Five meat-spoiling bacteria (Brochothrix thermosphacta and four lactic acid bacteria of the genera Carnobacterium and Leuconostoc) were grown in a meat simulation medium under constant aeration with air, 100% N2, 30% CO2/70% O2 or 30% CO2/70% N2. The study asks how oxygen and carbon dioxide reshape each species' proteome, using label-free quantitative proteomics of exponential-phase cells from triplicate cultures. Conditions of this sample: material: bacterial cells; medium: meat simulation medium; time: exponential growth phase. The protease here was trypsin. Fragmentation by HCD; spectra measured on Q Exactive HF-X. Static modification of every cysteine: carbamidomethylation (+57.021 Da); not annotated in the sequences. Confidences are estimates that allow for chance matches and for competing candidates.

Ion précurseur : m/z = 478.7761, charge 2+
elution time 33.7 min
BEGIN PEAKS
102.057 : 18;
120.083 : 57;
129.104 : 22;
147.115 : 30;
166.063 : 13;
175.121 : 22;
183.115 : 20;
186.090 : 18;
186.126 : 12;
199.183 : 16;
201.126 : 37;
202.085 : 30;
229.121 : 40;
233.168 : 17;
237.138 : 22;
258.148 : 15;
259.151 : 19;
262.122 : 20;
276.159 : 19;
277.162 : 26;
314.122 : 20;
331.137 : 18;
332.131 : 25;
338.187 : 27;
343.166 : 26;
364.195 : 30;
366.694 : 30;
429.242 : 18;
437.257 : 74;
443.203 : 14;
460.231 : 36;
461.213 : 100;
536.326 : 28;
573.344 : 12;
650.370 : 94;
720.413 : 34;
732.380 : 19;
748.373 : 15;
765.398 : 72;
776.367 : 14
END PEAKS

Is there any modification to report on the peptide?
No, none.

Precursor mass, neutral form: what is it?
It comes to 955.538 Da, via (m/z − 1.00728) × 2.

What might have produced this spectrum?
VHFVEAVR, probability 0.98

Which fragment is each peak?
120.083: Imm-F, 720.413: y6, 237.138: b2, 175.121: y1, 102.057: Imm-E, 429.242: y7 2+, 573.344: y5

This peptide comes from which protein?
UPF0302 protein RAK27_17530 (RAK27_17530, A0AAW9JUD8, Carnobacterium maltaromaticum), residues 45 to 52.

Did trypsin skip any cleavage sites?
Missed sites: 0.

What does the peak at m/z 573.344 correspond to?
m/z 573.344 = y5; the last 5 residues (VEAVR), charge 1+.